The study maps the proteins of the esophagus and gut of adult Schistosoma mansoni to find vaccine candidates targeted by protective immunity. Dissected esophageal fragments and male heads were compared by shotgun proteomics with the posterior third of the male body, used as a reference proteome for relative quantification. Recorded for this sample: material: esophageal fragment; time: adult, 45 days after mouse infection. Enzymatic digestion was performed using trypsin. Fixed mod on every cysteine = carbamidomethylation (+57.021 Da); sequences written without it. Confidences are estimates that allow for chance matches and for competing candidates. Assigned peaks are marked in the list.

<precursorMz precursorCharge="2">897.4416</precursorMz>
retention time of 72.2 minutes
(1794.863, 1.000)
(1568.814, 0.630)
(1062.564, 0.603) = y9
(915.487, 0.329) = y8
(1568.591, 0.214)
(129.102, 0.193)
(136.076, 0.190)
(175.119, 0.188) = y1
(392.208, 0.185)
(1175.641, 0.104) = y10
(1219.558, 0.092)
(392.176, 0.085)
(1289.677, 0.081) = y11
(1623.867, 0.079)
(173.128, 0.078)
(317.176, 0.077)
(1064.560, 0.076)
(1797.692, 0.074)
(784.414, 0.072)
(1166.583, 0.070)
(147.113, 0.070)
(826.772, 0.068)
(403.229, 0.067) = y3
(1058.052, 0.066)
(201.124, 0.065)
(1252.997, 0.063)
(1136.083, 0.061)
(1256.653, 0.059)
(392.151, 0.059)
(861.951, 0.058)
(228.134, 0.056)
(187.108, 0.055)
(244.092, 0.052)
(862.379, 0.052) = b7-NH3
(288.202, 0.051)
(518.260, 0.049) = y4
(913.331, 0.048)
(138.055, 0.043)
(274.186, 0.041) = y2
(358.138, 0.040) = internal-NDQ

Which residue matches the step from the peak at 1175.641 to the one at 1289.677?
The gap comes to 114.036. The residue that fits is asparagine (N), residue mass 114.043.

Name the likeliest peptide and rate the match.
* FNDQNIFAQVVDEVR	secure

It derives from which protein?
Putative importin 7 (A0A3Q0KM42), residues 480 to 494.

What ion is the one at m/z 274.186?
The ion y2 gives the peak at m/z 274.186; it corresponds to the last 2 residues (VR), charge 1+.

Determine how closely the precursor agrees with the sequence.
-3.2 ppm, based on a calculated m/z of 897.4445.

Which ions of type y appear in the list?
y1, y2, y3, y4, y8, y9, y10 and y11.